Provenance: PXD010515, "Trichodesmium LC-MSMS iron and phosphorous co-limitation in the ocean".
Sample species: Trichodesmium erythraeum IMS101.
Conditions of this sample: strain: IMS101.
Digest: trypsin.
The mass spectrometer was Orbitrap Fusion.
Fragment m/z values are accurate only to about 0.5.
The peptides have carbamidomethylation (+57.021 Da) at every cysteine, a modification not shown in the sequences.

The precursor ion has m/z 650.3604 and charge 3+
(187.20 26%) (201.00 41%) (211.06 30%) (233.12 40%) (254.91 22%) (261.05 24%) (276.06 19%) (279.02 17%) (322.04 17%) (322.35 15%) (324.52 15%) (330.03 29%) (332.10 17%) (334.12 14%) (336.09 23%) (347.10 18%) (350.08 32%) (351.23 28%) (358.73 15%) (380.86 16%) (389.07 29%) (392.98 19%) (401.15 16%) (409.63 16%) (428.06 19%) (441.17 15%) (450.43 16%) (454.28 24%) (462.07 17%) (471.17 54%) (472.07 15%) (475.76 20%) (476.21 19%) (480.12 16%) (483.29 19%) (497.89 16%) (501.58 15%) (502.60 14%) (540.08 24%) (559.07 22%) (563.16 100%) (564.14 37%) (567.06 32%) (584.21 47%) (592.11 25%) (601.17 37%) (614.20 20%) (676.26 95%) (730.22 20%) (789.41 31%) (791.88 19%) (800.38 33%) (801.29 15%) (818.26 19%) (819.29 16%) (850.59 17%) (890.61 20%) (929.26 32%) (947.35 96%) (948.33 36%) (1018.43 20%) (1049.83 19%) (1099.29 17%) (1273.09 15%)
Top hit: M[+15.9949]LPIIFSLAGTILSEAEK
Chance of being right: 99%
Modifications: oxidation on M1
Chemical formula: C89H149N19O27S
Calculated mass: 1948.0591 Da
Precursor mass error: +0.1 ppm
Intensity explained: 44%
Bond coverage: 12 of 17
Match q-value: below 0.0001
Source protein: beta-N-acetylhexosaminidase (Tery_3725, Q10Y93)
Precursor neutral mass: 1948.059 Da
Stretches of unproven order: M1-L2, P3-I4, F6-S7, G10-T11, E17-K18
Assigned peaks:
- 233.12: a2
- 261.05: b2
- 276.06: y2
- 330.03: y3-NH3 or a3
- 347.10: y3
- 471.17: b4
- 472.07: b4 isotope
- 476.21: y4
- 563.16: y5
- 564.14: y5 isotope
- 584.21: b5
- 676.26: y6
- 789.41: y7
- 800.38: b7-H2O
- 801.29: b7-H2O isotope
- 818.26: b7
- 947.35: y9
- 948.33: y9 isotope
- 1018.43: y10